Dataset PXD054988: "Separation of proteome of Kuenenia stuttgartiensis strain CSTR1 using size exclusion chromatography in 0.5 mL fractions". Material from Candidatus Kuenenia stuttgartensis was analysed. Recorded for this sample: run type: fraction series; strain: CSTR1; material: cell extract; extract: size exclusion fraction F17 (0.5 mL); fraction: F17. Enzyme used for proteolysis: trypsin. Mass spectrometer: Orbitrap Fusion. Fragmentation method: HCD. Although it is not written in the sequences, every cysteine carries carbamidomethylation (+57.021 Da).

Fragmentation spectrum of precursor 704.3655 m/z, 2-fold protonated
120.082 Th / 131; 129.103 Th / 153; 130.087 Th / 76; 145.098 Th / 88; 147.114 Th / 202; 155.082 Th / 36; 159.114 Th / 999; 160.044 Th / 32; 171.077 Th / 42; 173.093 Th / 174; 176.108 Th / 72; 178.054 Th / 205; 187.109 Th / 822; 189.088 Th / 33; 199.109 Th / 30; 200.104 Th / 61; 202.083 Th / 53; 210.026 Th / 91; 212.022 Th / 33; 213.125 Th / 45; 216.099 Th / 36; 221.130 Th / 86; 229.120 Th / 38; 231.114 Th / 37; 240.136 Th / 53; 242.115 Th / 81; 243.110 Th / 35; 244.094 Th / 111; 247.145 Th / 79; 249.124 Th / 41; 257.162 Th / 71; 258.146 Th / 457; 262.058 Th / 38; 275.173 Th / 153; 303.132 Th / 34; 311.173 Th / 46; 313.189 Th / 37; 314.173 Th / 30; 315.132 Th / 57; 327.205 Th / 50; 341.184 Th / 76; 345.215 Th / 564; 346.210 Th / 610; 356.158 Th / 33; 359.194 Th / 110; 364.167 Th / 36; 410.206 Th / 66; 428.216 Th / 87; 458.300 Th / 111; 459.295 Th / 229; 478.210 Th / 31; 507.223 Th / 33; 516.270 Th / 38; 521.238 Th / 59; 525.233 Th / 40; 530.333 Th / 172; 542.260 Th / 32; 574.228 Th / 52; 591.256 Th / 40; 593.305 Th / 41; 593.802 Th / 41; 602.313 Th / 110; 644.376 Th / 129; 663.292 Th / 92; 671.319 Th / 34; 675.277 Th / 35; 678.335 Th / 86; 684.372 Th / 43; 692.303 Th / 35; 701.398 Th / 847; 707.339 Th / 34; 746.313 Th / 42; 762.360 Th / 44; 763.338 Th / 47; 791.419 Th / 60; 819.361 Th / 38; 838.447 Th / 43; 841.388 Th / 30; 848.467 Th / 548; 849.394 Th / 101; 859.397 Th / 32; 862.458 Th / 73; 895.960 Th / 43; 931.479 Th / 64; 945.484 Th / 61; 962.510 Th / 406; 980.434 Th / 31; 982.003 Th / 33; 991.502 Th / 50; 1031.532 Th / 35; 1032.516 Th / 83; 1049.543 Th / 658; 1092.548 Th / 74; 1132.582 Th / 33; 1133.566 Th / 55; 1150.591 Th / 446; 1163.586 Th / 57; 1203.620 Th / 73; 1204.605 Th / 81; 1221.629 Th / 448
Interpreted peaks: immonium F = 120.082; y1-H2O = 129.103; y1-NH3 = 130.087; AT-CO internal = 145.098; y1 = 147.114; AT-H2O internal = 155.082; a2 = 159.114; TS-H2O internal = 171.077; AT internal = 173.093; b2 = 187.109; TS internal = 189.088; AQ internal = 200.104; SN internal = 202.083; b3-H2O = 240.136; GNA internal = 243.110; y2-H2O = 257.162; b3 = 258.146; y2 = 275.173; TSN internal = 303.132; IAQ internal = 313.189; b4-H2O = 341.184; y3 = 346.210; b4 = 359.194; b5-H2O = 428.216; y4 = 459.295; y10-H2O^2 = 516.270; y5 = 530.333; b6-H2O = 542.260; y12-H2O^2 = 602.313; y6 = 644.376; y7-NH3 = 684.372; y7 = 701.398; b7 = 707.339; y8 = 848.467; y9-NH3 = 945.484; y9 = 962.510; y10-H2O = 1031.532; y10-NH3 = 1032.516; y10 = 1049.543; y11-H2O = 1132.582; b12 = 1133.566; y11 = 1150.591; y12-H2O = 1203.620; y12-NH3 = 1204.605; y12 = 1221.629
Sequence: SVATSNFGNAIAQK
Reliability: very high
Modified residues: none
Calculated monoisotopic mass: 1406.7154 Da
From protein: Putative phosphoglucomutase (pgm, A0A6G7GY81)
Location: 348-361
Protein's organism: Kuenenia stuttgartiensis
Order not shown by the fragments: S1-V2